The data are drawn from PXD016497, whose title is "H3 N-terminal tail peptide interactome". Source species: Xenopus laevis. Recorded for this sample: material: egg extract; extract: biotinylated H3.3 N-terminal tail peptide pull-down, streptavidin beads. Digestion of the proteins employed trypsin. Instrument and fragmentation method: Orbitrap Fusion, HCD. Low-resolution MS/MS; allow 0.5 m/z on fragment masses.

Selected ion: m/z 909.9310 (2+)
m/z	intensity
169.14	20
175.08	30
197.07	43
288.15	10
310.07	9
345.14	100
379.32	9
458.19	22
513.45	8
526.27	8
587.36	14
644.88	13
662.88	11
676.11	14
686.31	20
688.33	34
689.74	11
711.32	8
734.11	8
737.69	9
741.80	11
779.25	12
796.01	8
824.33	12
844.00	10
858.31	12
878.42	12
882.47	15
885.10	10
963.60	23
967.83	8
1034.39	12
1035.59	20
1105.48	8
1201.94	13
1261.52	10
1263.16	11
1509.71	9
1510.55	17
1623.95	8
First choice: PVISESTAASSCPEQGAGK
How sure: 0.90
Alternative assignments: n/a
Modified residues: none | Calculated monoisotopic mass: 1817.8465 Da | Intensity explained: 27% | Bonds covered: 7 of 18 | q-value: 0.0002 | Taxon: Xenopus laevis | Precursor neutral mass: 1817.847 Da | Stretches of unproven order: P1-V2, S4-E5, S6-T7, S10-C12, P13-K19
Peak annotations:
686.31	y7
963.60	y10
1034.39	y11
1105.48	y12
1509.71	y16
197.07	b2
310.07	b3
526.27	b5
858.31	y9-H2O
379.32	b4-H2O
169.14	a2